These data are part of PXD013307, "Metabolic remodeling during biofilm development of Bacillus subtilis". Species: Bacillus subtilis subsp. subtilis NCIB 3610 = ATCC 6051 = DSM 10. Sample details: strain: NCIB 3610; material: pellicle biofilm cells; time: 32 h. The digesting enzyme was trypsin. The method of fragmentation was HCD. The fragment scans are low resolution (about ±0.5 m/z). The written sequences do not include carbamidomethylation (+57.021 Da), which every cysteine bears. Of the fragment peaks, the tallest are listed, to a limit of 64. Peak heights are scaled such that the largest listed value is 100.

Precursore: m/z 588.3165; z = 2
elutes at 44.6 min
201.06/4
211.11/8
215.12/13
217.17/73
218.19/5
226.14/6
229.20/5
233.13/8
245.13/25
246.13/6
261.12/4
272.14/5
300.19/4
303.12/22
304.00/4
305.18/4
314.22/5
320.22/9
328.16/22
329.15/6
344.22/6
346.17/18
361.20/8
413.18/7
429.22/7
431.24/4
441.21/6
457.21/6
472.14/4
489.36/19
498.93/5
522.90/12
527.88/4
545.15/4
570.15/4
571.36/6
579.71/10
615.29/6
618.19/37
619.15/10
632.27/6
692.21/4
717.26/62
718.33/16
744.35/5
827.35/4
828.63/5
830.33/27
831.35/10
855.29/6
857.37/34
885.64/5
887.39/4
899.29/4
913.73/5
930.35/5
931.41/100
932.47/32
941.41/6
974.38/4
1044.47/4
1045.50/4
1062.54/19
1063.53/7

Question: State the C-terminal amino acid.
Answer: R, arginine.

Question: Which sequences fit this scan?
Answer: IMTLVEQWR (prob. 99%)

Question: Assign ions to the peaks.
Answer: 931.41: y7, 217.17: a2, 717.26: y5, 618.19: y4, 932.47: y7 isotope, 830.33: y6, 245.13: b2, 328.16: b3-H2O, 489.36: y3, 1062.54: y8, 346.17: b3, 718.33: y5 isotope, 522.90: y8-H2O++, 831.35: y6 isotope, 619.15: y4 isotope, 361.20: y2, 1063.53: y8 isotope, 344.22: y2-NH3, 441.21: b4-H2O, 1044.47: y8-H2O, 431.24: a4, 472.14: y3-NH3

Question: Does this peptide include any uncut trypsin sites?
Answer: There are none.

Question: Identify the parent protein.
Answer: Isochorismatase (dhbB, P45743), residues 266 to 274.